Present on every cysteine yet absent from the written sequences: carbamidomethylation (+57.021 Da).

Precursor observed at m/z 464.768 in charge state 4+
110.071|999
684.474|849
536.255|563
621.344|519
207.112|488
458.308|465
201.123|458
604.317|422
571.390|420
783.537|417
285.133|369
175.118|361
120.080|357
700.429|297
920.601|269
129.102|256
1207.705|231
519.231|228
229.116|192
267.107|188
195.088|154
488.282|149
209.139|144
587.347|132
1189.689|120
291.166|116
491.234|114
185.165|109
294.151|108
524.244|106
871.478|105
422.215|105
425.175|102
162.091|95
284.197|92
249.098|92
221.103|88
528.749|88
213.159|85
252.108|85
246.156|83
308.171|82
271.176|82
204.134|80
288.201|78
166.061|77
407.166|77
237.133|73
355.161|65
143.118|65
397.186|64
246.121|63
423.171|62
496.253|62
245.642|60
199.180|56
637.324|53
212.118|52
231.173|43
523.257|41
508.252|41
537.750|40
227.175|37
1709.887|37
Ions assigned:
175.12 → y1 +R
288.20 → y2 +I
458.31 → y4 +GL
571.39 → y5 +L
684.47 → y6 +L
783.54 → y7 +V
920.60 → y8 +H
1207.71 → y11 +GTE
308.17 → b3 +LGH
422.22 → b4 +N
536.26 → b5 +N
271.18 → y2-NH3
1189.69 → y11-H2O
519.23 → b5-NH3
528.75 → b10-NH3++
143.12 → a2
185.17 → internal VL-CO
195.09 → internal GH
199.18 → internal LL-CO
209.14 → internal HV-CO
213.16 → internal VL
227.18 → internal LL
237.13 → internal HV
249.10 → internal EH-H2O
252.11 → internal HN
267.11 → internal EH
284.20 → internal LLG
423.17 → internal GHNN
425.18 → internal GTEH
110.07 → immonium H
Top hit: LGHNNIGTEHVLLGLIR
Assignment confidence: confident, 99%
Modified residues: none | Bonds covered: 11 of 16 | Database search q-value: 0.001

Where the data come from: The peptides come from proteins digested with trypsin. Acquisition was done on Q Exactive. Fragment peaks have been charge-reduced to 1+ wherever their charge could be determined.